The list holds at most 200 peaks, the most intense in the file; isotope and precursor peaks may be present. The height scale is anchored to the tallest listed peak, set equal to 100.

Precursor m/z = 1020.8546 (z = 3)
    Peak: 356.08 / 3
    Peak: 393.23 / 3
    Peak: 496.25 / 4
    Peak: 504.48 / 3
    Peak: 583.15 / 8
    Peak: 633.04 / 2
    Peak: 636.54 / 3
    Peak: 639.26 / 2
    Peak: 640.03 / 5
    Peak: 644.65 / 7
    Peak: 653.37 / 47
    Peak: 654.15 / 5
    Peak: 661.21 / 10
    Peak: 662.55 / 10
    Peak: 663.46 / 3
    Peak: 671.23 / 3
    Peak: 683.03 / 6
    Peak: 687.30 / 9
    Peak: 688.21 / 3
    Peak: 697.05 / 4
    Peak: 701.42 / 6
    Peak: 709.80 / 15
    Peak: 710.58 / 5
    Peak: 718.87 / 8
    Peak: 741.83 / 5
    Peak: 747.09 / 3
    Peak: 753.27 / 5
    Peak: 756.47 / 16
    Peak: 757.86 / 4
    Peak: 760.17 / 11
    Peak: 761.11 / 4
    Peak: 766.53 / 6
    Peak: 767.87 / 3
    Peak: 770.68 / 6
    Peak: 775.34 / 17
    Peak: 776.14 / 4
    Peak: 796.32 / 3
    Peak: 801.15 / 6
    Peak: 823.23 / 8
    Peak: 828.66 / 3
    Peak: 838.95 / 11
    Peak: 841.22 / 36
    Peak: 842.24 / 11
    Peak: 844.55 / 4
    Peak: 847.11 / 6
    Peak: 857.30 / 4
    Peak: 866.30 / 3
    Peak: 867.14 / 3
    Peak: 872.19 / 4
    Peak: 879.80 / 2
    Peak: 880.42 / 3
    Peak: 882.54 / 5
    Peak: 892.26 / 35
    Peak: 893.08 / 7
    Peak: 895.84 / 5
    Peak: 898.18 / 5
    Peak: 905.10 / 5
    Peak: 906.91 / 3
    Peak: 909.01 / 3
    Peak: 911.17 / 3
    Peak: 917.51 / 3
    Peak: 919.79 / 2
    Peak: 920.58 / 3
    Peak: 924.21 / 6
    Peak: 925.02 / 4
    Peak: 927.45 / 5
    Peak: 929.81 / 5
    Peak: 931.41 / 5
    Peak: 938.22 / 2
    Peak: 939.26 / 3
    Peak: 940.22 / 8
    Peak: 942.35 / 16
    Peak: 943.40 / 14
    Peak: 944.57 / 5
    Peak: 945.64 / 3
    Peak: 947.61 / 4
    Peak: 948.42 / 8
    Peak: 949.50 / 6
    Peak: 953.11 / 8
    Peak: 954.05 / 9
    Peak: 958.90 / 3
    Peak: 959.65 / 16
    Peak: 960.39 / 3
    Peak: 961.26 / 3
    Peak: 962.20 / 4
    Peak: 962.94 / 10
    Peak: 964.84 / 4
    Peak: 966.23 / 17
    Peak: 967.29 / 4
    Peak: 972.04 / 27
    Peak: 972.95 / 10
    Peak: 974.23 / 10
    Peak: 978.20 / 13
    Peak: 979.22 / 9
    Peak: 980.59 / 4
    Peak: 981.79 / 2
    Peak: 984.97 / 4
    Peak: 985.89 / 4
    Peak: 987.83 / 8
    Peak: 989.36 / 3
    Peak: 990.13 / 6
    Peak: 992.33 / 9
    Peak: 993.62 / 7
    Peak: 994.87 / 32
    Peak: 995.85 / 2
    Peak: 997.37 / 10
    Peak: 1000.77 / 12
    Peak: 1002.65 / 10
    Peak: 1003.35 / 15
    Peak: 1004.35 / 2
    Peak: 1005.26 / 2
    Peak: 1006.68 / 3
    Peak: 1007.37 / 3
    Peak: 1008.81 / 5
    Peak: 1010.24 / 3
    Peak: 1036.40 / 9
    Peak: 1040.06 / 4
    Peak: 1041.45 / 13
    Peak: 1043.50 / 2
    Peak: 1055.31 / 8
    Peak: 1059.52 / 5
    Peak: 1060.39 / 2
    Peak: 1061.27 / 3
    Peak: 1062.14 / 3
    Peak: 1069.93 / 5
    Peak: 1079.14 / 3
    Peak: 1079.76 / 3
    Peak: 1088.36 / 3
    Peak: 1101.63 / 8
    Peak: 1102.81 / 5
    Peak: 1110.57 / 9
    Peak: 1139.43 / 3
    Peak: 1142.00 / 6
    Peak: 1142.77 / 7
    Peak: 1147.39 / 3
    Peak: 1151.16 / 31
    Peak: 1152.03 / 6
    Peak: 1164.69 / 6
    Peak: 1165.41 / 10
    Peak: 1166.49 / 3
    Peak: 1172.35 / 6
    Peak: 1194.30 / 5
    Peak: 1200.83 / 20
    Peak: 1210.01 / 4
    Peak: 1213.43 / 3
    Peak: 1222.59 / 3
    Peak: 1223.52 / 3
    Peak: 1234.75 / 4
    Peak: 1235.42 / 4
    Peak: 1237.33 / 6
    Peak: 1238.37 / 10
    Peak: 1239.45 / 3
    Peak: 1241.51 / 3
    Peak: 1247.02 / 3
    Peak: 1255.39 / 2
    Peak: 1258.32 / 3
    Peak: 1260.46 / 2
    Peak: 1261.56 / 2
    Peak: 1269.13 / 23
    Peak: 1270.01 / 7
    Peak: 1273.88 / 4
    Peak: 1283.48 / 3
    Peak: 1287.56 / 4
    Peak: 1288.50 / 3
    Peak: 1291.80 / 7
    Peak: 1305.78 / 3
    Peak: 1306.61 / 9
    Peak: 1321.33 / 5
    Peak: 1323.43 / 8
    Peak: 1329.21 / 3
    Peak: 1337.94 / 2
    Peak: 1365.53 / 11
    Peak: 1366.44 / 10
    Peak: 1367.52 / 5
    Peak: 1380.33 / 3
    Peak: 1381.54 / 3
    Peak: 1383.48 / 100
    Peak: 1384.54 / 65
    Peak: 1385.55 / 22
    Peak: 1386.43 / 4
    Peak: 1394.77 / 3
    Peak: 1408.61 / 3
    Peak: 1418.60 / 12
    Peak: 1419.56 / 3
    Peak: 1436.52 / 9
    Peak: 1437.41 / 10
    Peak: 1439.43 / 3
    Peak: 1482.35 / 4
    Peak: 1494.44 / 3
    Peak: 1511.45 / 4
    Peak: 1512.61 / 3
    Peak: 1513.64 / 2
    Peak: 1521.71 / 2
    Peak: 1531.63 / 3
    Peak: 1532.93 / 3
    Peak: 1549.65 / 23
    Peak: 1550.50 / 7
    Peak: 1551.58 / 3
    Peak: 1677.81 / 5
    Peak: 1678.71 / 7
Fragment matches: 687.30 -> y6, 841.22 -> y8 +PG, 942.35 -> y9 +T, 1041.45 -> y10 +V, 1172.35 -> y11 +M, 1383.48 -> y13 +PN, 756.47 -> y14++ +K, 1151.16 -> y21++, 1200.83 -> y22++ +V, 1269.13 -> y23++ +H, 892.26 -> y24+++ +H, 959.65 -> y26+++ +SD, 997.37 -> y27+++ +L, 661.21 -> b6, 760.17 -> b7 +V, 1036.40 -> b9 +YL, 1165.41 -> b10 +E, 583.15 -> b10++, 1323.43 -> b12 +GT, 1436.52 -> b13 +L, 718.87 -> b13++, 1549.65 -> b14 +L, 775.34 -> b14++, 1677.81 -> b15 +K, 1110.57 -> b20++, 972.04 -> b27+++, 1365.53 -> y13-H2O, 653.37 -> b12-H2O++, 1418.60 -> b13-H2O, 688.21 -> y6 iso1, 761.11 -> b7 iso1, 842.24 -> y8 iso1, 1166.49 -> b10 iso1, 1366.44 -> y13-H2O iso1, 1384.54 -> y13 iso1, 1419.56 -> b13-H2O iso1, 1437.41 -> b13 iso1, 1550.50 -> b14 iso1
Leading candidate: ALSDHHVYLEGTLLKPNMVTPGHACTQK
Est. probability: 0.99
Modifications: none | Chemical formula: C134H214N38O40S2 | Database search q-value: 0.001 | Order taken from the database: S3-D4, Y8-L9, G11-T12, P16-N17, P21-G22, H23-Q27

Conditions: The proteins were cleaved with trypsin. The method of fragmentation was CID. Expect fragment mass errors of up to 0.5 m/z.